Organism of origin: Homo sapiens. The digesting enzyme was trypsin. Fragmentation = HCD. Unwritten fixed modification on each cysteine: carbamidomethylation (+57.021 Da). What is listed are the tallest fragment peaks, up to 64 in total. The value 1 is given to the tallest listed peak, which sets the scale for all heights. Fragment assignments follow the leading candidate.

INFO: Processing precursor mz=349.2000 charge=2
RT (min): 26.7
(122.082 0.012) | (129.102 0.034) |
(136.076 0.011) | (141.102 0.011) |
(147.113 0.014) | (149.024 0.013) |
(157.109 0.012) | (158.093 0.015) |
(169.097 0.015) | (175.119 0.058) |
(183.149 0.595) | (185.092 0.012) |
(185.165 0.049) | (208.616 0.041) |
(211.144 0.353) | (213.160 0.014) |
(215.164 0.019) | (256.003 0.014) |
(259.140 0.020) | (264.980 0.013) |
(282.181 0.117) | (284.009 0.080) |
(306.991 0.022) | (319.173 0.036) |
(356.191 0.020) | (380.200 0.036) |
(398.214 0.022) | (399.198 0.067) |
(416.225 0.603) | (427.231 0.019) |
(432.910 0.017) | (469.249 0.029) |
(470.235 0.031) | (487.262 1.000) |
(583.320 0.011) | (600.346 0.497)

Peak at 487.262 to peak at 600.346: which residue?
The separation is 113.084, consistent with leucine or isoleucine (L/I) at residue mass 113.084.

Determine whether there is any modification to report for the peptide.
No.

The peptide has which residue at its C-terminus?
R, that is, arginine.

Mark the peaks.
141.102 [internal AP-CO]; 157.109 [y1-H2O]; 158.093 [y1-NH3]; 169.097 [internal AP]; 175.119 [y1]; 183.149 [a2]; 185.092 [internal PS]; 208.616 [y4++]; 211.144 [b2]; 282.181 [b3]; 319.173 [y3]; 398.214 [y4-H2O]; 399.198 [y4-NH3]; 416.225 [y4]; 469.249 [y5-H2O]; 470.235 [y5-NH3]; 487.262 [y5]; 583.320 [y6-NH3]; 600.346 [y6]

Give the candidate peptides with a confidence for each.
1) PLAPSGR (prob. 90%)

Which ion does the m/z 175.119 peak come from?
The peak at m/z 175.119 comes from y1, that is, the last residue (R), charge 1+.

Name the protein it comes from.
U5 small nuclear ribonucleoprotein TSSC4 (TSSC4, Q9Y5U2), residues 125 to 131.

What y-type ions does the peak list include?
y1, y3, y4, y5 and y6.

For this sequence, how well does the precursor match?
Calculated m/z 349.2032 implies an error of -9.2 ppm.